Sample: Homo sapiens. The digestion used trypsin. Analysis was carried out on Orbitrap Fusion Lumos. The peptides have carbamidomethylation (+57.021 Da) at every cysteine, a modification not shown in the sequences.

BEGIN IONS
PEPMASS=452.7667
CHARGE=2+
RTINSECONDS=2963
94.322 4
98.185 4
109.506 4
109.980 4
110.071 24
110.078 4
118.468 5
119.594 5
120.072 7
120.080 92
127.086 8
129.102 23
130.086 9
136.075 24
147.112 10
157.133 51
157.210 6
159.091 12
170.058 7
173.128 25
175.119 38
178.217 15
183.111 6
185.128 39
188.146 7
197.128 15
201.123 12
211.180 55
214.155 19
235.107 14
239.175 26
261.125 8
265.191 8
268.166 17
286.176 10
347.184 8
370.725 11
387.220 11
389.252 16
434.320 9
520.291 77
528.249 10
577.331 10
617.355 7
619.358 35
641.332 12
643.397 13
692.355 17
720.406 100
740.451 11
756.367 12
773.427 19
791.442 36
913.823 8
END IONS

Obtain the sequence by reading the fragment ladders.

Given a precursor m/z of 452.7667 and a charge of 2+, the neutral mass equals 903.519 Da.

y series, reading in from the C-terminus, initial value water plus a proton (19.018):
y1 175.119: +156.101 = R
y3 389.252: +214.133 = perhaps L/I + T (order unknown)
y4 520.291: +131.039 = M
y5 619.358: +99.067 = V
y6 720.406: +101.048 = T
y7 791.442: +71.036 = A
Between the last y ion and the whole peptide (MH+): 113.08 = L/I

b ions: N-terminus first, starting mass one proton (1.007):
b2 185.128: +184.121 = perhaps A + L/I (order unknown)
b3 286.176: +101.048 = T

From these steps alone: LATVM{214.133}R. L stands for leucine or isoleucine, which have the same mass.

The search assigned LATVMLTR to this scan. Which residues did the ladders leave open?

214.133 Da is LT, whose residues add up to 214.132.
Calculated mass 903.521 Da; observed 903.519 Da.

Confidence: confident
Peak identities: 175.119 y1+ +R, 389.252 y3+ +LT, 520.291 y4+ +M, 619.358 y5+ +V, 720.406 y6+ +T, 791.442 y7+ +A, 185.128 b2+ +LA, 286.176 b3+ +T, 773.427 y7-H2O+, 387.220 y7-H2O++, 268.166 b3-H2O+, 157.133 a2+, 173.128 int. TV-CO, 183.111 int. TV-H2O, 201.123 int. TV